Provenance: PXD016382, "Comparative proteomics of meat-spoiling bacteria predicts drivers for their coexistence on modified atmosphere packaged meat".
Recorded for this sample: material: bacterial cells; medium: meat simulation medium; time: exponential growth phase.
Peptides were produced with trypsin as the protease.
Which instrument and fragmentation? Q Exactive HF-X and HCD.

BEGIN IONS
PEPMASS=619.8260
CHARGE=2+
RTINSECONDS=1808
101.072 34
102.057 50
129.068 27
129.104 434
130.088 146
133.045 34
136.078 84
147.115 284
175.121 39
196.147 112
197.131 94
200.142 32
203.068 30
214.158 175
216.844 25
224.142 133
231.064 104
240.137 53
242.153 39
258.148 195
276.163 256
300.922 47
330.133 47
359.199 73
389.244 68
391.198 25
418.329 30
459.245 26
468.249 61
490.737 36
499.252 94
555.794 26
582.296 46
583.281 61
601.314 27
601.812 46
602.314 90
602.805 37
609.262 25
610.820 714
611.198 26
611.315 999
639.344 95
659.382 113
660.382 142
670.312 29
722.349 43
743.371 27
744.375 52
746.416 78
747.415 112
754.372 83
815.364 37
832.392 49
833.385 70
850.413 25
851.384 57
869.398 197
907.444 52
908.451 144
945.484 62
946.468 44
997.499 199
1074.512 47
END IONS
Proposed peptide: QLKDDSYIEK (confidence 0.99)
Modifications: none
Calculated mass: 1237.6190 Da
Explained intensity: 70%
Bonds covered: 7 of 9
Source protein: Septum formation initiator family protein (RAK27_04205, A0AAW9JRC5)
Position in protein: 94-103
Neutral mass: 1237.637 Da
Residues whose order the peaks leave open: S6-Y7, I8-E9
Labelled peaks: y1 at 147.12 | y3 at 389.24 | y5 at 639.34 | y6 at 754.37 | y7 at 869.40 | y8 at 997.50 | y8++ at 499.25 | y9++ at 555.79 | b2 at 242.15 | b7 at 850.41 | y1-H2O at 129.10 | y1-NH3 at 130.09 | y2-H2O at 258.15 | y7-H2O at 851.38 | y8-NH3++ at 490.74 | b2-H2O at 224.14 | b4-NH3 at 468.25 | b5-H2O at 582.30 | b5-NH3 at 583.28 | b6-NH3 at 670.31 | b7-H2O at 832.39 | b7-NH3 at 833.39 | b8-H2O at 945.48 | b8-NH3 at 946.47 | a1 at 101.07 | a2 at 214.16 | precursor-H2O++ at 610.82 | precursor-NH3++ at 611.32 | int DS at 203.07 | int DD at 231.06 | imm(E) at 102.06 | imm(Y) at 136.08